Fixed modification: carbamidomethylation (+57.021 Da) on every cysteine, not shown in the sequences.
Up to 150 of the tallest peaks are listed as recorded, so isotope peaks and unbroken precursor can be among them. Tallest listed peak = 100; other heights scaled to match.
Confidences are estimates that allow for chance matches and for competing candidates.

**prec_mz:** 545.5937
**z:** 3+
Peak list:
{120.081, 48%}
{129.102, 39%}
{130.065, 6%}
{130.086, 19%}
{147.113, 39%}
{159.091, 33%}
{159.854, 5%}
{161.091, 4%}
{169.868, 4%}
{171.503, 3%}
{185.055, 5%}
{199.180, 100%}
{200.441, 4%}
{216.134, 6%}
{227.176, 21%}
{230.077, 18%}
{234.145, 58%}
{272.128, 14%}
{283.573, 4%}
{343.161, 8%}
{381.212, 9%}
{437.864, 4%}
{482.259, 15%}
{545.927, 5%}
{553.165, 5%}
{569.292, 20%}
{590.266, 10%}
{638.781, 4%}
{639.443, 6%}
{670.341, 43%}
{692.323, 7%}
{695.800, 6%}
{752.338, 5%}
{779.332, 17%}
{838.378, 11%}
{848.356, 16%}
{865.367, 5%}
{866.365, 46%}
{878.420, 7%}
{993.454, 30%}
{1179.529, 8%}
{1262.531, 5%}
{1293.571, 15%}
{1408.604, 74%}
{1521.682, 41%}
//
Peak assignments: y1 147.11, y2 234.15, y3 381.21, y4 482.26, y5 569.29, y6 670.34, y9 993.45, y10 1179.53, y10^2+ 590.27, y11 1293.57, y12 1408.60, y13 1521.68, b2 227.18, b6 779.33, b7 866.37, y1-18 129.10, y1-17 130.09, y2-18 216.13, y11-17^2+ 638.78, y12-18^2+ 695.80, y13-18^2+ 752.34, b7-18 848.36, a2 199.18, int(DN) 230.08, int(LDN) 343.16, int(DNWD(+21.98)) 553.17, immonium F 120.08, immonium W 159.09
Top hit: LLDNWDSVTSTFSK with a sodium ion in place of a proton (+21.982 Da); the site is not settled 90%
Protein: Apolipoprotein A-I (APOA1, P02647)
Observed mass: 1633.759 Da

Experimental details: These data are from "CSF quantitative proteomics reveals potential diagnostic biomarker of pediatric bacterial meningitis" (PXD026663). The material is from Homo sapiens. Recorded for this sample: material: cerebrospinal fluid. Protease used: trypsin. MS used: Q Exactive. Note that fragments of known charge are reported as if singly charged.